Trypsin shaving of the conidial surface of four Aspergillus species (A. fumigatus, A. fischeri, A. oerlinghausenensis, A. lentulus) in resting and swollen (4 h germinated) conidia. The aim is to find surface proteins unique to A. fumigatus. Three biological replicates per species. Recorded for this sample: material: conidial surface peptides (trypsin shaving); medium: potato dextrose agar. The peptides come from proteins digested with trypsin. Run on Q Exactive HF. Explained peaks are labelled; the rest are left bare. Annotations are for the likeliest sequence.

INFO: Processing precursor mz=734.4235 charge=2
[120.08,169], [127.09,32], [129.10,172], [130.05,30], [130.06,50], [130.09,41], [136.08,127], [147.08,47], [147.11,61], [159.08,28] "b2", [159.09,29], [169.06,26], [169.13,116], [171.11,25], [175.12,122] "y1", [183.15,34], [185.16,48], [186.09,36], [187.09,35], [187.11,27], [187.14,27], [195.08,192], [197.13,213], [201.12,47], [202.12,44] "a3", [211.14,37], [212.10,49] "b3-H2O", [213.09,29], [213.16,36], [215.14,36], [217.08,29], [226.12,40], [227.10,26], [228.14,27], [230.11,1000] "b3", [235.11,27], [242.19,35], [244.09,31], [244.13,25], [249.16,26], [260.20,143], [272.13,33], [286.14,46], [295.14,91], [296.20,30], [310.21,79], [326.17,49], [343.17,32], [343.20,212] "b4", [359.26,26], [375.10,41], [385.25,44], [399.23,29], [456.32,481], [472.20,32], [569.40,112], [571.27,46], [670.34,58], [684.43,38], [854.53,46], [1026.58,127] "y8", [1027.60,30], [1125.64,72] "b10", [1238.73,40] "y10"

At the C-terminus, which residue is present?
Arginine [R].

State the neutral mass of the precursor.
With 1.00728 as the proton mass, (m/z − 1.00728) × 2 = 1466.832 Da.

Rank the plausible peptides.
TGALVHHRPRPAR
Reliability: firm, 99%